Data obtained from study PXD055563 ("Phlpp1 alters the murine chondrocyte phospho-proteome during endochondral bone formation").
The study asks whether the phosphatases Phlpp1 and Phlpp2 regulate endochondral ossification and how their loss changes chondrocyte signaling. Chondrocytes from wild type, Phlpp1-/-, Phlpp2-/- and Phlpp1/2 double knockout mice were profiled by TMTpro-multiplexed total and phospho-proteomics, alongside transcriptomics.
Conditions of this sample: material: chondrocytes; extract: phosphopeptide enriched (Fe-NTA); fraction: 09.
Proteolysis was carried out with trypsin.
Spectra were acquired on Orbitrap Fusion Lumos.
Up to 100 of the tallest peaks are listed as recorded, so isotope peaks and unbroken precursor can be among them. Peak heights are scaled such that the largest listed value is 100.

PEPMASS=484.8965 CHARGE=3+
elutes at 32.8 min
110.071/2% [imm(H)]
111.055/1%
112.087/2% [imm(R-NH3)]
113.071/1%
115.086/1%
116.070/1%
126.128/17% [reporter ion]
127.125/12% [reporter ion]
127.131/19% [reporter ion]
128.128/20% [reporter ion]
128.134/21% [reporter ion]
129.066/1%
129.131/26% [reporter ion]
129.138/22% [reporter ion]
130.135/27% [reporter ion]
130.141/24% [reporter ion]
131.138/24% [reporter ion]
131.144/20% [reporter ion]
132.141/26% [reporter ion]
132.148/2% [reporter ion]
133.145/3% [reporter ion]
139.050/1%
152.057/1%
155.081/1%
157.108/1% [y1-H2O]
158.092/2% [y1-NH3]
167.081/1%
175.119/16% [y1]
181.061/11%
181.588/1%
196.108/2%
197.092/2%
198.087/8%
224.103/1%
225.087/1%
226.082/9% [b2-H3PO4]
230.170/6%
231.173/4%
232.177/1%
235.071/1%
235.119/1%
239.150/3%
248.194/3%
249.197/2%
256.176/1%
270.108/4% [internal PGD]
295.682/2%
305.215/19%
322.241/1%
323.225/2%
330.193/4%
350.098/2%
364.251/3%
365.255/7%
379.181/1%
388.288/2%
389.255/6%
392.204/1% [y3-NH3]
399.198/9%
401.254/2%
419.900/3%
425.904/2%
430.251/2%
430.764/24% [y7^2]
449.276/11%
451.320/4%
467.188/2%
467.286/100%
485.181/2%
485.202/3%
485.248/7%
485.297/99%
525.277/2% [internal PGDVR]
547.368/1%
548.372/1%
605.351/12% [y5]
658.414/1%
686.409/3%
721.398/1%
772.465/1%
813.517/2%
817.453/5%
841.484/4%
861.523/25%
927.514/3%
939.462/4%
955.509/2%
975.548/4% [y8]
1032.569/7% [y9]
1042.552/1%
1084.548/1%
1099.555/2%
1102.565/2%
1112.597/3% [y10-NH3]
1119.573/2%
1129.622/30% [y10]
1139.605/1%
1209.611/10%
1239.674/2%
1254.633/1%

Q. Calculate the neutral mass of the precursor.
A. Using (m/z − 1.00728) × 3, the mass is 1451.668 Da.

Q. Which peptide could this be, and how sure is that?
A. [Acetyl]-S[Phospho]NPGDVRPVPHR
Confidence: 0.99